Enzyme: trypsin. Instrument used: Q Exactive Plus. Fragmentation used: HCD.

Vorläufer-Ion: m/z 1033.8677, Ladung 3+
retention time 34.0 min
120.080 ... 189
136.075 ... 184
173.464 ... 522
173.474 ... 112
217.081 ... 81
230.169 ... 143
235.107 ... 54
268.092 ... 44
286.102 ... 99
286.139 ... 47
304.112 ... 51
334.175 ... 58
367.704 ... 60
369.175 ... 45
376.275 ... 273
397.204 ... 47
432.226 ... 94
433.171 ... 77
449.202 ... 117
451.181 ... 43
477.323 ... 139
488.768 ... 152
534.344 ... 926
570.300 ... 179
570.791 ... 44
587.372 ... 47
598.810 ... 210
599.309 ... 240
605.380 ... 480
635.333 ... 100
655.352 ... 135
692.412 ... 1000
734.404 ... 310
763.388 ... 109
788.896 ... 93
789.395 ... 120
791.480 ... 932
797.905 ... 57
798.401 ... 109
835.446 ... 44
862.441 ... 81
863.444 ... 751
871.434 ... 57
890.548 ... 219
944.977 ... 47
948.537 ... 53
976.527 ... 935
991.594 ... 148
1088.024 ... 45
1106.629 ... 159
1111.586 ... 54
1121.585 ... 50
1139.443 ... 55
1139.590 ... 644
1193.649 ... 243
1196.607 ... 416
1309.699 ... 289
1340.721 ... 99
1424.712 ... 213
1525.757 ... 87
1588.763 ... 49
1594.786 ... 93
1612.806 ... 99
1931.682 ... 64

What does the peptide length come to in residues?
Residue count: 24.

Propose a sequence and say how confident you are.
[TMT6plex]-YQNVELYGLDTSFFSDTVVSAGTK[TMT6plex] - very strong

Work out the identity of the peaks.
120.080 immonium F
136.075 immonium Y
217.081 internal DT
230.169 tag ion
235.107 internal SF
286.102 internal DTS-H2O
286.139 internal GLD
304.112 internal DTS
334.175 internal LYG
376.275 y1
449.202 internal YGLD
451.181 internal DTSF
477.323 y2
534.344 y3
587.372 y4-H2O
605.380 y4
635.333 b3
692.412 y5
734.404 b4
791.480 y6
835.446 a5
863.444 b5
890.548 y7
948.537 a6
976.527 b6
991.594 y8
1106.629 y9
1121.585 b7-H2O
1139.590 b7
1193.649 y10
1196.607 b8
1309.699 b9
1340.721 y11
1424.712 b10
1525.757 b11
1594.786 b12-H2O
1612.806 b12

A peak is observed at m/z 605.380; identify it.
It is y4 at m/z 605.380: the last 4 residues (AGTK), charge 1+.